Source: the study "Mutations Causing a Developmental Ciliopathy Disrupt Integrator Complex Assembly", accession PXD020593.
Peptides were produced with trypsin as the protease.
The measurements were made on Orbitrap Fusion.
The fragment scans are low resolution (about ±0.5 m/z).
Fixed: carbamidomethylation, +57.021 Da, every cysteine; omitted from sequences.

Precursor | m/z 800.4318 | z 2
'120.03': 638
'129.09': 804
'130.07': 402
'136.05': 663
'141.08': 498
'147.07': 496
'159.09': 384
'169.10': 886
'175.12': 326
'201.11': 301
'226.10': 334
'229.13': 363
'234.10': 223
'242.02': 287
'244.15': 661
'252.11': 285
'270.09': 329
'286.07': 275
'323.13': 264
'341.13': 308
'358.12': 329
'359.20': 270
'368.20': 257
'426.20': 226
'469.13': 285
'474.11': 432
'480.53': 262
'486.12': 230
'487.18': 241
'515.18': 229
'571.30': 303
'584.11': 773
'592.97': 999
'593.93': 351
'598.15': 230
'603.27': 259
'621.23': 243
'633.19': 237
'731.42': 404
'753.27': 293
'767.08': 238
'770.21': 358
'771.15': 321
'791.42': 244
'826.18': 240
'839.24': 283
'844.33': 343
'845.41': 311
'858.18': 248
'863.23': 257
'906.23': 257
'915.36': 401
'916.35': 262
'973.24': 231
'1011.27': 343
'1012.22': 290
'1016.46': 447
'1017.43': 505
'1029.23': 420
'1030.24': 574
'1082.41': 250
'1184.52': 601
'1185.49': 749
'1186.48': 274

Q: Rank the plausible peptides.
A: WGNIVDVVVMKDPK (almost certain, 99%)

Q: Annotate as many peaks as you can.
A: y1-H2O at 129.09, y1 at 147.07, b2-H2O or y2-H2O at 226.10, y2 or b2 at 244.15, b3-NH3 or y3-H2O at 341.13, b3 at 358.12, y4-H2O at 469.13, y4 at 487.18, precursor-H2O++ at 791.42, y8 at 915.36, y8 iso1 at 916.35, y9 at 1030.24

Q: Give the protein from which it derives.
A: Heterogeneous nuclear ribonucleoprotein 87F (Hrb87F, P48810, Drosophila melanogaster), residues 47 to 60.

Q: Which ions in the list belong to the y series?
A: y1, y4, y8 and y9.

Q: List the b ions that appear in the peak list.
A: b3.